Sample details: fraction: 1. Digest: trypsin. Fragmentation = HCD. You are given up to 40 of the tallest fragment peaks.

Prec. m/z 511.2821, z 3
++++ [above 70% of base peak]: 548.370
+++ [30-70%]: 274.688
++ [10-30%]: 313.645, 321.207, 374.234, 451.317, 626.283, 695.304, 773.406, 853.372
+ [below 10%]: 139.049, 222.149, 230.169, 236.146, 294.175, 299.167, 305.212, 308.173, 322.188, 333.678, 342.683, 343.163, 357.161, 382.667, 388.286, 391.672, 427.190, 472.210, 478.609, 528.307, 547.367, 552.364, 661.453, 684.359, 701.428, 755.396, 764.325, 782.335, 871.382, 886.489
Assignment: (tmtpro)-S(ph)PGSSALPK(tmtpro), 0.99
Modifications: a TMTpro tag on the N-terminus, phosphorylation on S1 and a TMTpro tag on K9
Precursor error: -3.9 ppm
Share of listed intensity explained: 62%
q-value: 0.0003
Residues the ladder does not order: P2-G3, S4-A6
Annotated peaks: 274.688: y(2)++, 305.212: cleaved tag, 451.317: y(1), 472.210: b(1), 528.307: b(3)-H3PO4, 548.370: y(2), 626.283: b(3), 661.453: y(3), 695.304: b(4)-H2O, 773.406: b(6)-H3PO4, 782.335: b(5)-H2O, 853.372: b(6)-H2O, 871.382: b(6), 886.489: b(7)-H3PO4